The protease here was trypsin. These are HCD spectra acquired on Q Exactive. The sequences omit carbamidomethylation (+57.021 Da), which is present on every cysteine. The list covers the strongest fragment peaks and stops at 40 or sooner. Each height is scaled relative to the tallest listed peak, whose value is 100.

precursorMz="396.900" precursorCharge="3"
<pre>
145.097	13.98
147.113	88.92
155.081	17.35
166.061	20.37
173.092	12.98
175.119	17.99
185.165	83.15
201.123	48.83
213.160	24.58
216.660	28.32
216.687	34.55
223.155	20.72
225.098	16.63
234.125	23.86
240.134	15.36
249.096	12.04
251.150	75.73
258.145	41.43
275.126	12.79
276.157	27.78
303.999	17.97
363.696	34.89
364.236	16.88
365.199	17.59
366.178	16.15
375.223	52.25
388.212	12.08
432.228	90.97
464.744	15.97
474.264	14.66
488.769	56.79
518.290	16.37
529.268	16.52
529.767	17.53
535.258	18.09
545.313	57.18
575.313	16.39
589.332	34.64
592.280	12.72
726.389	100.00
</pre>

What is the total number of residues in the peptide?
Its length is 11 residues.

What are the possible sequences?
VLLHHAANSVK (99%)

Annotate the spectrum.
y1 at 147.113 | y5 at 518.290 | y6 at 589.332 | y7 at 726.389 | y7^2 at 363.696 | y8^2 at 432.228 | y9^2 at 488.769 | y10^2 at 545.313 | b2 at 213.160 | a2 at 185.165 | int LH-CO at 223.155 | int LH at 251.150 | int HH at 275.126 | int LLH at 364.236 | int LHH at 388.212

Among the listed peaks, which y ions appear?
y1, y5, y6, y7, y8, y9 and y10.